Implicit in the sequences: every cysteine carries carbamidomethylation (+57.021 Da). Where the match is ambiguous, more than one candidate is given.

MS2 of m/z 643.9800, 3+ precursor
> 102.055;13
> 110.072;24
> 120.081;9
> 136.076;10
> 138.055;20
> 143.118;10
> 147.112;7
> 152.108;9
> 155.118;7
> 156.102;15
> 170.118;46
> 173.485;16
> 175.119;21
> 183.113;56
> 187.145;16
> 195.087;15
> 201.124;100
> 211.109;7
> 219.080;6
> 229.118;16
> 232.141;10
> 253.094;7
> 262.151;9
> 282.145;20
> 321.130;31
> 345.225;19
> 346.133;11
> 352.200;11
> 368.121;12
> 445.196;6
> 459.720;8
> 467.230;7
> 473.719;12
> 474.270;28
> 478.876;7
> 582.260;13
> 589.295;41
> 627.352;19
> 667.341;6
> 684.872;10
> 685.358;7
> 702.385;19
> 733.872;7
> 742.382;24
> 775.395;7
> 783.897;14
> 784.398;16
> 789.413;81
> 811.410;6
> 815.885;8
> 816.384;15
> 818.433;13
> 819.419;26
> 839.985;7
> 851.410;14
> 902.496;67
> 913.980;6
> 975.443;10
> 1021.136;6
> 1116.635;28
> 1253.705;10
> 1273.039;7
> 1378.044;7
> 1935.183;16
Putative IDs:
1. EVAM(+15.99)DDHK(+86.04)LSLDELGR, 90%
Modifications: oxidation on M4 and hydroxyisobutyrylation on K8; Monoisotopic mass: 1928.9150 Da; Precursor mass error: +1.7 ppm; Intensity explained: 63%; Protein: Sodium/potassium-transporting ATPase subunit alpha-2 (Atp1a2, Q6PIE5); Location: 36-51; Species: Mus musculus; Neutral mass: 1928.918 Da
Explained peaks:
- 102.055: a1
- 110.072: H immonium
- 175.119: y1
- 201.124: a2
- 211.109: b2-18
- 219.080: int. AM(+15.99)
- 229.118: b2
- 232.141: y2
- 253.094: int. DH
- 282.145: b3-18
- 345.225: y3
- 352.200: int. HK(+86.04)
- 368.121: int. DDH
- 445.196: int. SLDE
- 474.270: y4
- 589.295: y5
- 627.352: y10^2
- 684.872: y11^2
- 685.358: y6-17
- 702.385: y6
- 733.872: y12-17^2
- 742.382: y12^2
- 783.897: y13-64^2
- 784.398: y13-64^2 13C
- 789.413: y7
- 815.885: y13^2
- 816.384: y13^2 13C
- 819.419: y14-64^2
- 851.410: y14^2
- 902.496: y8
- 1116.635: y9
- 1253.705: y10

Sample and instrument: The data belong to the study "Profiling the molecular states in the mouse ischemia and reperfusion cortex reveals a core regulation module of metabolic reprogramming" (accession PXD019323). Sample origin: Mus musculus. Enzyme: trypsin. MS2 spectra: HCD, acquired on Q Exactive Plus.